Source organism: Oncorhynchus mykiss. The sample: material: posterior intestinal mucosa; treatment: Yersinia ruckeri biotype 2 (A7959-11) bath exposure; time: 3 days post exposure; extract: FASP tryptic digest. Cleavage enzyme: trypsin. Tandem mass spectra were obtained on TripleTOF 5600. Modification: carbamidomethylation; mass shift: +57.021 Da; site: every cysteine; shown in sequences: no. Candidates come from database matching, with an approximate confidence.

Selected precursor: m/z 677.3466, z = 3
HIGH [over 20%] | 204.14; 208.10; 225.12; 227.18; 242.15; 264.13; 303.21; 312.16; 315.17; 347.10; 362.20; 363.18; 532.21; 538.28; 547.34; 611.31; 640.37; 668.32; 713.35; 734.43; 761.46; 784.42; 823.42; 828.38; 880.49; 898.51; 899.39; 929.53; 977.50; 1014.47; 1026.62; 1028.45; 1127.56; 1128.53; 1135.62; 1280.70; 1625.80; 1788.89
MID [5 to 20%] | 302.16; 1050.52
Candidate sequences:
1) LQYCGEGPVQHTLMLVGK - probable, 90%
PTMs: only the fixed ones
Formula: C89H144N24O26S2
Backbone bonds with an ion: 8 of 17
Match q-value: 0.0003
Residues the ladder does not order: L1-Q2, C4-E6, G7-Q10, T12-L13, M14-L15, G17-K18
Peak annotations:
mz,ion
204.14,y2
225.12,b2-NH3
242.15,b2
303.21,y3
547.34,y5
640.37,y12^2
761.46,y7
898.51,y8
1625.80,y15
1788.89,y16